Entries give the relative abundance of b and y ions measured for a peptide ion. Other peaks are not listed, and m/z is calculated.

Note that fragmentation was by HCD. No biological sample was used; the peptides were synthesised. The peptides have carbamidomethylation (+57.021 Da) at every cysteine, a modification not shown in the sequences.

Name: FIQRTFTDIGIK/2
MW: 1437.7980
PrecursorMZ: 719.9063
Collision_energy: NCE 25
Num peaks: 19
147.113 31 y1
260.197 8 y2
261.160 3 b2
317.218 21 y3
430.302 100 y4
505.259 5 b8^2
545.329 4 y5
561.801 2 b9^2
589.830 4 y10^2
590.311 13 b10^2
646.377 5 y6
646.854 3 b11^2
793.445 5 y7
894.493 5 y8
1009.510 81 b8
1122.594 11 b9
1178.653 2 y10
1179.616 28 b10
1292.700 26 b11

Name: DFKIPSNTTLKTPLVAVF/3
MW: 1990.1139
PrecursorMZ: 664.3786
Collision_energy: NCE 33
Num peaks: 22
166.086 87 y1
263.103 8 b2
265.155 37 y2
336.192 2 y3
391.198 31 b3
504.282 100 b4
601.334 4 b5
623.346 2 b11^2
673.869 14 b12^2
688.366 2 b6
722.396 6 b13^2
744.427 2 y14^2
778.938 40 b14^2
802.409 4 b7
828.472 24 b15^2
863.991 19 b16^2
903.457 4 b8
913.525 2 b17^2
1004.505 3 b9
1117.589 6 b10
1245.684 2 b11
1346.731 2 b12

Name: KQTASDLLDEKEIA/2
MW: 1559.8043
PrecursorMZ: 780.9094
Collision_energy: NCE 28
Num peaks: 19
203.139 6 y2
257.161 10 b2
358.208 6 b3
429.246 8 b4
460.277 13 y4
516.278 5 b5
589.319 13 y5
631.305 14 b6
679.844 100 b12^2
704.346 9 y6
736.386 69 b13^2
744.389 13 b7
857.473 18 b8
930.514 5 y8
972.500 31 b9
1101.542 29 b10
1132.573 6 y10
1229.637 8 b11
1304.658 9 y12

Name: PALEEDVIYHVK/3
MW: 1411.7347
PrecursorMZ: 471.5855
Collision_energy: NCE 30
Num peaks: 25
147.113 9 y1
169.097 23 b2
192.124 1 y3^2
246.181 10 y2
273.655 6 y4^2
282.181 18 b3
330.197 15 y5^2
379.732 5 y6^2
383.240 30 y3
411.224 28 b4
437.245 1 y7^2
540.266 23 b5
546.303 92 y4
566.288 3 y9^2
584.288 2 b10^2
622.830 3 y10^2
655.293 100 b6
658.348 2 y11^2
659.388 72 y5
754.362 18 b7
758.456 10 y6
867.446 2 b8
873.483 7 y7
1002.525 6 y8
1131.568 4 y9

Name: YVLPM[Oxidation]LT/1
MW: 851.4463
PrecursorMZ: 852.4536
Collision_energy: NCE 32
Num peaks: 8
263.139 17 b2
376.223 2 b3
380.185 9 y3
473.276 1 b4
477.238 100 y4
590.322 11 y5
620.311 4 b5
733.395 2 b6

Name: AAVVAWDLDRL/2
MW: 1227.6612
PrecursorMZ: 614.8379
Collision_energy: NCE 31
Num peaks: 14
143.081 16 b2
242.150 81 b3
288.203 12 y2
341.218 24 b4
403.230 6 y3
409.214 4 y6^2
412.255 10 b5
516.314 20 y4
598.335 1 b6
631.341 31 y5
817.420 76 y6
888.457 100 y7
987.526 51 y8
1086.594 6 y9

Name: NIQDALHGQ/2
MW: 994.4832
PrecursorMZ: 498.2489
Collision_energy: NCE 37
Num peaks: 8
147.076 65 y1
204.098 12 y2
228.134 17 b2
341.157 100 y3
454.241 10 y4
525.278 20 y5
640.305 26 y6
768.363 23 y7

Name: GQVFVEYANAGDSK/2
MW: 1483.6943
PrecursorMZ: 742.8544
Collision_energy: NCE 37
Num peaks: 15
147.113 3 y1
186.087 100 b2
234.145 19 y2
285.156 30 b3
349.172 4 y3
406.193 16 y4
432.224 4 b4
477.230 19 y5
591.273 16 y6
662.310 15 y7
825.374 14 y8
954.416 14 y9
1053.485 8 y10
1200.553 6 y11
1299.622 1 y12

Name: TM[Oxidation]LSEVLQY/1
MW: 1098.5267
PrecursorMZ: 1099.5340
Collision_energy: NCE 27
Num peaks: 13
249.090 46 b2
310.140 15 y2
362.174 57 b3
423.224 9 y3
449.206 26 b4
522.292 5 y4
578.249 61 b5
651.335 3 y5
677.317 100 b6
738.367 3 y6
790.401 45 b7
851.451 4 y7
918.460 20 b8

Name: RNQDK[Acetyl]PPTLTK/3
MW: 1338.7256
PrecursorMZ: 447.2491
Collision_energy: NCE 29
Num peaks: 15
147.113 12 y1
200.109 1 b3^2
248.160 8 y2
271.151 5 b2
280.176 3 y5^2
328.703 38 y6^2
342.675 3 b5^2
361.245 6 y3
399.210 5 b3
462.292 7 y4
514.237 61 b4
559.345 49 y5
656.398 100 y6
684.342 37 b5
826.503 1 y7

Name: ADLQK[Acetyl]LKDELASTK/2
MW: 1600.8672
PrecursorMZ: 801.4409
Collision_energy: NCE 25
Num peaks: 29
147.113 7 y1
248.160 9 y2
300.155 4 b3
335.193 15 y3
406.230 7 y4
428.214 2 b4
519.314 4 y5
542.288 2 b9^2
587.838 6 y10^2
598.320 15 b5
598.830 4 b10^2
634.348 2 b11^2
648.356 10 y6
651.867 15 y11^2
677.864 1 b12^2
708.409 100 y12^2
711.404 11 b6
763.383 11 y7
765.922 4 y13^2
891.478 20 y8
954.525 7 b8
1004.562 22 y9
1083.568 7 b9
1174.668 13 y10
1196.652 8 b10
1267.689 10 b11
1302.726 4 y11
1354.721 6 b12
1455.769 2 b13

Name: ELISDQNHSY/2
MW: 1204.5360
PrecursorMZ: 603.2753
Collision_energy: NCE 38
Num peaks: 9
182.081 37 y1
243.134 90 b2
269.113 10 y2
406.172 70 y3
520.215 24 y4
648.274 13 y5
763.301 28 y6
850.333 100 y7
963.417 25 y8

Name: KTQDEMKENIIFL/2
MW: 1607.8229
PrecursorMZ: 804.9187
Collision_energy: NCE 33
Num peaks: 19
132.102 7 y1
230.150 22 b2
279.170 100 y2
358.208 12 b3
392.254 4 y3
473.235 35 b4
495.732 14 b8^2
552.753 71 b9^2
602.278 21 b5
609.295 81 b10^2
665.837 26 b11^2
733.319 47 b6
739.371 7 b12^2
861.413 17 b7
876.519 3 y7
990.456 11 b8
1104.499 15 b9
1217.583 14 b10
1330.667 3 b11